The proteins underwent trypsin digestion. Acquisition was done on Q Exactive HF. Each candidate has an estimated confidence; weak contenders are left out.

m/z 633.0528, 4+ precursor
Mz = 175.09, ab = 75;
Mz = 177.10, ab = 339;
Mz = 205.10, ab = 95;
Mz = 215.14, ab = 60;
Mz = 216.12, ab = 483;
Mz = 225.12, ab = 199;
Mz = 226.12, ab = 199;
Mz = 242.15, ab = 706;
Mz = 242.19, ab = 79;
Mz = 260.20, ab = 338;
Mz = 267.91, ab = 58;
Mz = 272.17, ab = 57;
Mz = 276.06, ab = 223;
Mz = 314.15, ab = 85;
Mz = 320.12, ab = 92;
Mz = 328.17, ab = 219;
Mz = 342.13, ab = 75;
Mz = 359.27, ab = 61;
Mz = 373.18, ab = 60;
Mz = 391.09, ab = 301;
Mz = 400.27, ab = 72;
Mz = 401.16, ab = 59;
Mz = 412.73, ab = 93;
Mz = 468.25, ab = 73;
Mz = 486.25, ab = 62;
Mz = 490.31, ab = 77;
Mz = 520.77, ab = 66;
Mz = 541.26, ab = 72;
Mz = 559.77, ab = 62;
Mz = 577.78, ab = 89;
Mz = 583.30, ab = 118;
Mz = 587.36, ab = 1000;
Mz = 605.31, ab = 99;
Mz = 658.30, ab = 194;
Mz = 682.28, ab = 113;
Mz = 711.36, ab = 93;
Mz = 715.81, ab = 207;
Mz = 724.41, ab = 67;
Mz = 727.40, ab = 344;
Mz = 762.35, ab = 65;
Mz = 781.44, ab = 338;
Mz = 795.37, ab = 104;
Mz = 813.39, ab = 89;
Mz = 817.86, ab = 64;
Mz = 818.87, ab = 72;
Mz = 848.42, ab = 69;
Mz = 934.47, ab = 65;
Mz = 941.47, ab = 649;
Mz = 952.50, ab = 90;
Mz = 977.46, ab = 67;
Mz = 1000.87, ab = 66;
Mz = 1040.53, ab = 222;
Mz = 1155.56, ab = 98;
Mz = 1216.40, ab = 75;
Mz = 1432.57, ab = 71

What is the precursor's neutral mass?
2528.182 Da = 4 × (m/z − 1.00728).

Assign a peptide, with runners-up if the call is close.
IQIKDEPAGFDC[Carbamidomethyl]DVC[Carbamidomethyl]GHPMVIK
Conf.: firm, 99%
Could also be: none found

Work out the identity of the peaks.
int(GF-28) (177.10); int(GF) (205.10); b2-17 (225.12); int(PAG) (226.12); b2 (242.15); y2-18 (242.19); y2 (260.20); int(DC[Carbamidomethyl]) (276.06); int(GFD) (320.12); int(PMV) (328.17); int(DEP) (342.13); y3 (359.27); int(DC[Carbamidomethyl]D) (391.09); b7^2 (412.73); b9-17^2 (468.25); y4 (490.31); y9^2 (520.77); y5 (587.36); y11^2 (658.30); y12^2 (715.81); y6 (724.41); b6 (727.40); y7 (781.44); y14^2 (817.86); y8 (941.47); b9 (952.50); y9 (1040.53); y10 (1155.56)

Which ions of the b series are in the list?
b2, b6, b7 and b9.

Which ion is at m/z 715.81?
m/z 715.81 represents y12^2, namely the last 12 residues (DCDVCGHPMVIK), charge 2+.

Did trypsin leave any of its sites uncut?
It contains 1, located after K4.

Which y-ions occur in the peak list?
y2, y3, y4, y5, y6, y7, y8, y9, y10, y11, y12 and y14.